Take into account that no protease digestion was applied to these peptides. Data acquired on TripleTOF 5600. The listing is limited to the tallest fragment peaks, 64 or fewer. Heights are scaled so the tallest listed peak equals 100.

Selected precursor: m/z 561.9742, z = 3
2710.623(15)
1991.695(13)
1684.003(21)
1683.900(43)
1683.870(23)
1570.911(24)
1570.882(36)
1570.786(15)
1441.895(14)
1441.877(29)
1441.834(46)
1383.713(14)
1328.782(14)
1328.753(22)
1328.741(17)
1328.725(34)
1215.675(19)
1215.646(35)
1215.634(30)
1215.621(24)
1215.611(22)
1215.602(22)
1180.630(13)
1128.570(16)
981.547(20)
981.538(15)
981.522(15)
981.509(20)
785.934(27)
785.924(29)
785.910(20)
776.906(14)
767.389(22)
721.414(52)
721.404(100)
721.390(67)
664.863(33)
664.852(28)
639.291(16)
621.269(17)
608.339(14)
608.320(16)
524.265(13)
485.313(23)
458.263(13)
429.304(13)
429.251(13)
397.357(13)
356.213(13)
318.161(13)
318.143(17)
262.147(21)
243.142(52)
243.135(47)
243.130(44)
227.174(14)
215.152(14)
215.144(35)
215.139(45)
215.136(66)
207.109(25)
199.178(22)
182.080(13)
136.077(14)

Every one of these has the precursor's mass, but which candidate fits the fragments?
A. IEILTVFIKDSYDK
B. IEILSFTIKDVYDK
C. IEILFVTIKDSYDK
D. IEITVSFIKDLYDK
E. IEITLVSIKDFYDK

The answer is B, IEILSFTIKDVYDK.

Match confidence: confident
Assigned peaks: imm(Y) 136.08 | a_2 215.14 | b_2 243.14 | y_2 262.15 | b_3 356.21 | int. TIKD 458.26 | y_4 524.27 | y_10++ 608.32 | y_5-H2O 621.27 | y_5 639.29 | y_11++ 664.86 | y_12++ 721.40 | y_6 767.39 | y_13-H2O++ 776.91 | y_13++ 785.92 | y_8 981.52 | y_9 1128.57 | y_10 1215.62 | y_11 1328.73 | y_12 1441.83 | y_13 1570.88